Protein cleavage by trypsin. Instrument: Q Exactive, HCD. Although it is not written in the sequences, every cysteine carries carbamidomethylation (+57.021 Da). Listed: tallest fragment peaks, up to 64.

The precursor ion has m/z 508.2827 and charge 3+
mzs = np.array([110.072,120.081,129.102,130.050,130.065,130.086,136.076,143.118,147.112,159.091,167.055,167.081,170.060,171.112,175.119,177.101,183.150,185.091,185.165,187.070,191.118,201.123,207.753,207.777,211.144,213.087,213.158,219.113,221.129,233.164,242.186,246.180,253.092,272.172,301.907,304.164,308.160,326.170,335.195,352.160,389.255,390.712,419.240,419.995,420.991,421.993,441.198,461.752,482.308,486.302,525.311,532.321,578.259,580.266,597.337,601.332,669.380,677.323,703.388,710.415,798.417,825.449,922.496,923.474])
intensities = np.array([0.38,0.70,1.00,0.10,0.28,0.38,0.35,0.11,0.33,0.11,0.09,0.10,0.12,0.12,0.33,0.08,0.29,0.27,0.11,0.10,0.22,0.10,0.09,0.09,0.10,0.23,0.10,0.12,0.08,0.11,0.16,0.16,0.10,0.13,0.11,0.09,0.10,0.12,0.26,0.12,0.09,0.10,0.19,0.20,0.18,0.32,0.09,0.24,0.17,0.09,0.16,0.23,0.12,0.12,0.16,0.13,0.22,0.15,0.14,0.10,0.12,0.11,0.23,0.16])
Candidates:
1. DPLKFPDLN[+0.9840]HVVK [very strong]
PTMs: deamidation on N9 | Mass error: +4.7 ppm | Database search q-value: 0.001
Peaks accounted for: Imm-H (110.072) | Imm-F (120.081) | y1-H2O (129.102) | y1-NH3 (130.086) | y1 (147.112) | a2 (185.091) | b2 (213.087) | y2 (246.180) | b3-H2O (308.160) | b3 (326.170) | int N[+0.9840]HV (352.160) | int LKF (389.255) | int PDLN[+0.9840] (441.198) | y8^2 (461.752) | y4 (482.308) | int PDLN[+0.9840]H (578.259) | y5 (597.337) | b5 (601.332) | int PDLN[+0.9840]HV (677.323) | y6 (710.415) | y7 (825.449) | y8 (922.496)